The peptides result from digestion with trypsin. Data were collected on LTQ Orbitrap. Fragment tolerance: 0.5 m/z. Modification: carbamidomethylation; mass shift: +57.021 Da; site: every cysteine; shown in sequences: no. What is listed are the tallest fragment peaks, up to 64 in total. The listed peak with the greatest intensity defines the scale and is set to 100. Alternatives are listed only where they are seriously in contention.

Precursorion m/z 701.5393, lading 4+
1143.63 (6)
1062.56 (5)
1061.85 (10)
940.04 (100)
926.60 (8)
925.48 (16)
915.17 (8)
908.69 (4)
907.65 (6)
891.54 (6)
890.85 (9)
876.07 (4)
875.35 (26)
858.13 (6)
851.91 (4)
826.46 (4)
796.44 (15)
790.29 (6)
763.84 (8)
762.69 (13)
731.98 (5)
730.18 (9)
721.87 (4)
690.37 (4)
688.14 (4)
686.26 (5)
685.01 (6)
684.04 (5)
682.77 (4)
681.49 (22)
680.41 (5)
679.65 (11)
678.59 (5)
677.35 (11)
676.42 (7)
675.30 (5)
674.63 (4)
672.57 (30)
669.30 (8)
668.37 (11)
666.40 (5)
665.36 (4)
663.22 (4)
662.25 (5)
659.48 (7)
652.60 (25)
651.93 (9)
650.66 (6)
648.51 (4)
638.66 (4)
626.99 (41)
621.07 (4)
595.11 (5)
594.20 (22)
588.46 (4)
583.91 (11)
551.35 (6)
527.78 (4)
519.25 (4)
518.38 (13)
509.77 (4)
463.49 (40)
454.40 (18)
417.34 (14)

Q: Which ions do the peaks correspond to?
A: 417.34 is y4, 518.38 is y5 +T, 681.49 is y6 +Y, 925.48 is y8 +PF, 463.49 is y8^2, 940.04 is b15^2, 1143.63 is b18^2 +PFY, 796.44 is b19^3 +T, 685.01 is b11-H3PO4^2, 826.46 is b14-H3PO4^2, 890.85 is b15-H3PO4^2, 626.99 is b16-H3PO4^3 or b15^3, 677.35 is precursor-H3PO4^4, 519.25 is y5 iso1, 926.60 is y8 iso1

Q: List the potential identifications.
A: RLKS[Phospho]VEDEM[Oxidation]DS[Phospho]PGEEPFYTGQGR - 0.98

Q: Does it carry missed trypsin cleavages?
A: Yes, 2: after R1 and K3.